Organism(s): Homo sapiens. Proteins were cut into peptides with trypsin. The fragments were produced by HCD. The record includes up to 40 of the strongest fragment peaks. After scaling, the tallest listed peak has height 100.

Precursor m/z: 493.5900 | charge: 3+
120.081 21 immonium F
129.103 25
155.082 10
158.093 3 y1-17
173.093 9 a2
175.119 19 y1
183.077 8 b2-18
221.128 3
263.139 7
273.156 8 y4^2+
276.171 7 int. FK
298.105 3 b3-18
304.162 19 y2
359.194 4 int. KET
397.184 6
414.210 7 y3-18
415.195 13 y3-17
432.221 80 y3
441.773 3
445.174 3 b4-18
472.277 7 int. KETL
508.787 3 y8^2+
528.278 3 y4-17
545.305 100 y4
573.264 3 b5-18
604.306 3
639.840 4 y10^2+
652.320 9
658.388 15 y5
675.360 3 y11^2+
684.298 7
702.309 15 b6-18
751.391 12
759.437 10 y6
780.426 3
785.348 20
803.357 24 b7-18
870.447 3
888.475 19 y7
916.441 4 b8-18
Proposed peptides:
- EADFKETLLQER [high]
Molecular formula: C64H103N17O23; Precursor error: +4.7 ppm; Matched intensity: 79%; Source protein: Kinesin-like protein KIF20B (KIF20B, Q96Q89); Position in protein: 617-628; Organism: Homo sapiens; Observed mass: 1477.748 Da